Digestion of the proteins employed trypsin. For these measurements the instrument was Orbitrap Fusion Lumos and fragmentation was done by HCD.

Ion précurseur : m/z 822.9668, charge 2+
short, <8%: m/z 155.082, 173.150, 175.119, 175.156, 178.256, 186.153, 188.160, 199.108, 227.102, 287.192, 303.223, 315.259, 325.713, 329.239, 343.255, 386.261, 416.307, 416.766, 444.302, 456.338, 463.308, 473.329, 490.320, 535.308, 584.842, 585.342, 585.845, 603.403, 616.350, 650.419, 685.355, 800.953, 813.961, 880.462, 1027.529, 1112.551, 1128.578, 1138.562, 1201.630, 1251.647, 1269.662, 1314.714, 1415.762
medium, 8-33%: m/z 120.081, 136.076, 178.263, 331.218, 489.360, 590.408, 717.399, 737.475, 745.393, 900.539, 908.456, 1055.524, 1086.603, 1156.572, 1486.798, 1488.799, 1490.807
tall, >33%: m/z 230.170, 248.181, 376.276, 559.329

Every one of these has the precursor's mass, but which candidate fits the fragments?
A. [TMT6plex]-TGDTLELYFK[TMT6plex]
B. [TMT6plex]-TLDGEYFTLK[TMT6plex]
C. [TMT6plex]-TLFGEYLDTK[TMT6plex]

Choose B, [TMT6plex]-TLDGEYFTLK[TMT6plex]. b and y ions with a match: 5 for A, 17 for B and 6 for C.

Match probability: 0.99
Matched peaks: 120.081 [Imm-F]; 136.076 [Imm-Y]; 230.170 [whole tag]; 303.223 [a1]; 331.218 [b1]; 376.276 [y1]; 416.307 [a2]; 444.302 [b2]; 489.360 [y2]; 559.329 [b3]; 590.408 [y3]; 616.350 [b4]; 717.399 [a5]; 737.475 [y4]; 745.393 [b5]; 813.961 [p-H2O^2]; 880.462 [a6]; 900.539 [y5]; 908.456 [b6]; 1027.529 [a7]; 1055.524 [b7]; 1086.603 [y7]; 1128.578 [a8]; 1138.562 [b8-H2O]; 1156.572 [b8]; 1201.630 [y8]; 1251.647 [b9-H2O]; 1269.662 [b9]; 1314.714 [y9]